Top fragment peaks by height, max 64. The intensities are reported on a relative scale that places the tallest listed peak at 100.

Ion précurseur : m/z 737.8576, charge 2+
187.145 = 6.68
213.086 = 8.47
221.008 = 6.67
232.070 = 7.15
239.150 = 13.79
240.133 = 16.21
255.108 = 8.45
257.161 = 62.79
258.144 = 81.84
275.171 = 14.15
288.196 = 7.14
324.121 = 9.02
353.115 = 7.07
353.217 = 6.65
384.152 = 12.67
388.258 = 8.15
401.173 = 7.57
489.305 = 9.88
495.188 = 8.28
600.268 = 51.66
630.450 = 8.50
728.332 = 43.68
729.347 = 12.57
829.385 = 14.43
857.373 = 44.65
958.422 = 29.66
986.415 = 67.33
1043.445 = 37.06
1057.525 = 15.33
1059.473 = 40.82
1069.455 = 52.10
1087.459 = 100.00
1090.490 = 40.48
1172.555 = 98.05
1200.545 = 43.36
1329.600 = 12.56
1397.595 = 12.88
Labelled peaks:
275.171	y2 +QK
388.258	y3 +I
489.305	y4 +T
401.173	b3 +DRE
600.268	b5 +AQ
728.332	b6 +Q
857.373	b7 +E
986.415	b8 +E
1087.459	b9 +T
1200.545	b10 +I
257.161	y2-H2O
258.144	y2-NH3
1057.525	y9-NH3
255.108	b2-NH3
384.152	b3-NH3
1069.455	b9-H2O
958.422	a8
1059.473	a9
1172.555	a10
729.347	precursor-NH3²⁺
Sequence: DREAQQEETIQK (confidence 99%)
Elemental formula: C59H99N19O25 | Calculated monoisotopic mass: 1473.7059 Da | Share of listed intensity explained: 78% | Bond coverage: 7 of 11 | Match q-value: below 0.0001 | Observed mass: 1473.701 Da | Order not shown by the fragments: D1-E3, A4-Q5, Q11-K12

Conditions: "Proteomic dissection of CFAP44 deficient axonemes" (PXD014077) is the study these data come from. Biological source: Leishmania mexicana MHOM/GT/2001/U1103. The sample: strain: MHOM/GT/2001/U1103 Cas9 T7; material: flagellar skeletons (axonemes) of promastigotes; genotype: parental (Cas9 T7); extract: detergent- and salt-insoluble flagellar skeleton fraction. The digestion used trypsin. The instrument in this experiment was Q Exactive; ions were fragmented by HCD.